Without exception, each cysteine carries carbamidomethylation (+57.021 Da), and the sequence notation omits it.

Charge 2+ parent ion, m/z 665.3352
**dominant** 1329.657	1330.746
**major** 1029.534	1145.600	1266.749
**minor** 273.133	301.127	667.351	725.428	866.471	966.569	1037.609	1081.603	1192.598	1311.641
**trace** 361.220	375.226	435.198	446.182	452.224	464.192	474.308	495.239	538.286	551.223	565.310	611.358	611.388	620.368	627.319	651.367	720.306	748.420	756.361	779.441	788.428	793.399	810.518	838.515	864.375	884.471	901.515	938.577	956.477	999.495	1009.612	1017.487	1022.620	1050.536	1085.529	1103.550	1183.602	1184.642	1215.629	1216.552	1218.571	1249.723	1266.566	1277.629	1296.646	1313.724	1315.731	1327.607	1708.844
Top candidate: HYYSITINYR
Match confidence: 0.99
Mods: none | Molecular formula: C62H88N16O17 | Precursor error: +3.4 ppm | Protein: 26S proteasome non-ATPase regulatory subunit 14 (Psmd14, O35593) | Observed mass: 1328.656 Da | Order not fixed by the main ion series: I5-T6, N8-R10
Ions assigned:
273.133	a2
301.127	b2
435.198	y3-NH3
446.182	b3-H2O
452.224	y3
464.192	b3
551.223	b4
565.310	y4
779.441	y6
866.471	y7
1029.534	y8
1192.598	y9
1329.657	parent

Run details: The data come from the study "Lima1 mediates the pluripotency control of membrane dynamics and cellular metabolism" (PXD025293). The biological material was derived from Mus musculus. Recorded for this sample: treatment: proximity-dependent biotinylation of Lima1 interactors; extract: anti-biotin antibody enrichment of biotinylated peptides. Protein digestion was performed with trypsin. Source instrument: timsTOF Pro. Where isotope peaks gave a fragment's charge, it was converted to its singly charged m/z.